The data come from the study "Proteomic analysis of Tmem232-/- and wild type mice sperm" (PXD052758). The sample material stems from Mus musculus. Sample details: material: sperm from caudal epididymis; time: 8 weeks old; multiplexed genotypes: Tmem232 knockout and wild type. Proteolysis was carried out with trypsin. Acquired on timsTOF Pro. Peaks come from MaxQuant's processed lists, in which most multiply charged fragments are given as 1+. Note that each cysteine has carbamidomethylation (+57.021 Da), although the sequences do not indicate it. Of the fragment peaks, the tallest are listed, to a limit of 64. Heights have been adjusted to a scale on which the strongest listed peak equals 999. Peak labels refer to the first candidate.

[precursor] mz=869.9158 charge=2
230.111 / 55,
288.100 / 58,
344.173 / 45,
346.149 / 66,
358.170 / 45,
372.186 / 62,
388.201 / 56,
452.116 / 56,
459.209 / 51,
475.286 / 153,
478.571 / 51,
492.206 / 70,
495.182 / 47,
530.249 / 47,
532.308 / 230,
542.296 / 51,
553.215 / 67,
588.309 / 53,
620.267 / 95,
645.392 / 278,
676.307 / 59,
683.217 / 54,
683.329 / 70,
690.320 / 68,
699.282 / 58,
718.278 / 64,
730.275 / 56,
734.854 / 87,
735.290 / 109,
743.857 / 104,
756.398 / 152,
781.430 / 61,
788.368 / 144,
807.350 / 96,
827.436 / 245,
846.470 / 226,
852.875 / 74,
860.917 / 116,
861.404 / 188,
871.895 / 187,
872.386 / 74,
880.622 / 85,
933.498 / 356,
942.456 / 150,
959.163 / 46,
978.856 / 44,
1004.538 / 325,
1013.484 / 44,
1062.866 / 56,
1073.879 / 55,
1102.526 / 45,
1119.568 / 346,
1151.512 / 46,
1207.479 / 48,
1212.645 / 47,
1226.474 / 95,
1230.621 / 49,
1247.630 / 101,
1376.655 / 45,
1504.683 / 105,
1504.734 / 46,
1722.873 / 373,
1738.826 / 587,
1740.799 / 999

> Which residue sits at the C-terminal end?
Lysine [K].

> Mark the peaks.
  475.286 y4
  532.308 y5
  645.392 y6
  846.470 y8
  933.498 y9
  1004.538 y10
  1119.568 y11
  1247.630 y12
  1376.655 y13
  1504.734 y14
  492.206 b4
  620.267 b5
  735.290 b6
  1102.526 y11-NH3
  743.857 y14-H2O++
  718.278 b6-NH3
  860.917 precursor-H2O++
  861.404 precursor-NH3++
  1738.826 precursor
  372.186 internal NSLG

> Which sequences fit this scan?
1. FSQEQDASNSLGSLQK (99%)